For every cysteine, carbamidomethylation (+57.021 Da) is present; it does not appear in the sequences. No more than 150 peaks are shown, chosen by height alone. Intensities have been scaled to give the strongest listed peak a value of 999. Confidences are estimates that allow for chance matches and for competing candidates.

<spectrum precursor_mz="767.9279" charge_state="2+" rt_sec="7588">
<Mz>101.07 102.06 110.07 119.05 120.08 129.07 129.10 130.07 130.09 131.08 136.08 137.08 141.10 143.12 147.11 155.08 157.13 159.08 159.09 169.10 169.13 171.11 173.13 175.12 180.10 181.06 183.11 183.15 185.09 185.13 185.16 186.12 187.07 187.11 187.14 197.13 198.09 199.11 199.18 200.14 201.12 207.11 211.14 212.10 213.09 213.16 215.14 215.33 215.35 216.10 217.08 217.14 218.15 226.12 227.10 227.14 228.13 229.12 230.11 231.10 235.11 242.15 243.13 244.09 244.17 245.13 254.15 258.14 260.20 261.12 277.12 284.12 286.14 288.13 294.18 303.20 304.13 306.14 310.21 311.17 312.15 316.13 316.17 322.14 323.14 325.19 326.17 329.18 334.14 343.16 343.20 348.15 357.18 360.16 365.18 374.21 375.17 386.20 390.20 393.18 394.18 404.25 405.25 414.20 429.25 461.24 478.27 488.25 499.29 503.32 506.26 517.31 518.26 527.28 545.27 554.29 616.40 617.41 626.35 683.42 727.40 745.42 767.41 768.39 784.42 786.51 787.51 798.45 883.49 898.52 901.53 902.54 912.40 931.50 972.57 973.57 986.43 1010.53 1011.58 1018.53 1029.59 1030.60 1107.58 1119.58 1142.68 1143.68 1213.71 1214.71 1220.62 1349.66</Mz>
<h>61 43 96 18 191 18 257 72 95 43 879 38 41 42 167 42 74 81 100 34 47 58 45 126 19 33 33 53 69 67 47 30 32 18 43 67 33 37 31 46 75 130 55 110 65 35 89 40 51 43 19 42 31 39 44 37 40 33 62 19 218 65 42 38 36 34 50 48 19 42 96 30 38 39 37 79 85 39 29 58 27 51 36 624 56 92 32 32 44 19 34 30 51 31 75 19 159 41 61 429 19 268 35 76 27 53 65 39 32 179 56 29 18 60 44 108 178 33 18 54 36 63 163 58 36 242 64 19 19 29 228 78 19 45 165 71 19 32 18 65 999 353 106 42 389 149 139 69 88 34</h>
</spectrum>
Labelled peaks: no ion series assigned
Candidates, best first: not identified
Neutral mass: 1533.841 Da

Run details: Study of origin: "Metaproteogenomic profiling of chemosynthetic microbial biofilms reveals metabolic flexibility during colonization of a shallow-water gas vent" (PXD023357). Enzymatic digestion was performed using trypsin.